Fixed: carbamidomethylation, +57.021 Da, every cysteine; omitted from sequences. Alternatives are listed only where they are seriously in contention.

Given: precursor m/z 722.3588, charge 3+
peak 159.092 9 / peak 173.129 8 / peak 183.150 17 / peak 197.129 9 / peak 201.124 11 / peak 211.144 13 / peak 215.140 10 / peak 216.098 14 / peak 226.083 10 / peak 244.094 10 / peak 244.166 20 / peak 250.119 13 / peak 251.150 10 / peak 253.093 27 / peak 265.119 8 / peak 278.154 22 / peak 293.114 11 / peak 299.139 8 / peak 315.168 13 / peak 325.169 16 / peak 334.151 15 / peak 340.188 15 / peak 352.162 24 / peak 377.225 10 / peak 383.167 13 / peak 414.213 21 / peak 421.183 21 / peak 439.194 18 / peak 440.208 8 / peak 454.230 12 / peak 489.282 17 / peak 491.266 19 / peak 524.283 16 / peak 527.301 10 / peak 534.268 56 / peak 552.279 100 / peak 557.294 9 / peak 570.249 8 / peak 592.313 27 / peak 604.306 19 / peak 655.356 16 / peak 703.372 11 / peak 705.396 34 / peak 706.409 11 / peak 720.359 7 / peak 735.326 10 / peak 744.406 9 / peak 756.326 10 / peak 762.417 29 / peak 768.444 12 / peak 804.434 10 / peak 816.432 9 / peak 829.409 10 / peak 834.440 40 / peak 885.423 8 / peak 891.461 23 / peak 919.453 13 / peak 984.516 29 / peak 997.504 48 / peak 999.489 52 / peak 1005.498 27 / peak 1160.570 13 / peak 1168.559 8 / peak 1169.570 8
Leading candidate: HDVSLPLENYYELTNVMK 0.99
Mods: none | Molecular formula: C97H149N23O31S | Calculated mass: 2164.0511 Da | Precursor error: +1.6 ppm | Matched intensity: 68% | Bond coverage: 15 of 17 | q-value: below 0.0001 | Measured neutral mass: 2164.055 Da
Peak annotations: b5 552.279; b5-H2O 534.268; y8 997.504; y7 834.440; y6 705.396; b7 762.417; b2 253.093; y5 592.313; b9 1005.498; b3 352.162; b8 891.461; y2 278.154; b4-H2O 421.183; y4 491.266; b4 439.194; internal LP-CO 183.150; b6(2+) 325.169; a5 524.283; b3-H2O 334.151; internal PLE 340.188; internal TN 216.098; internal TNV 315.168; internal LP 211.144; y9 1160.570; internal PLEN 454.230; internal SL 201.124; internal YE 293.114; y3 377.225; internal EN-H2O 226.083; internal LT 215.140; internal EN 244.094; internal LT-H2O 197.129; y7-H2O 816.432; b7-H2O 744.406; b10 isotope 1169.570; internal YE-CO 265.119; b10 1168.559; internal SL-CO 173.129
Likely interfering peptide: YIHLQLTDIQYSASHIPQSEQWPK, charge 4, m/z 721.37; its peaks: y2 244.166; b3 414.213; b4 527.301; b5 655.356; b6 768.444; b8 984.516; y8 999.489

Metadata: The digesting enzyme was trypsin. The method of fragmentation was HCD.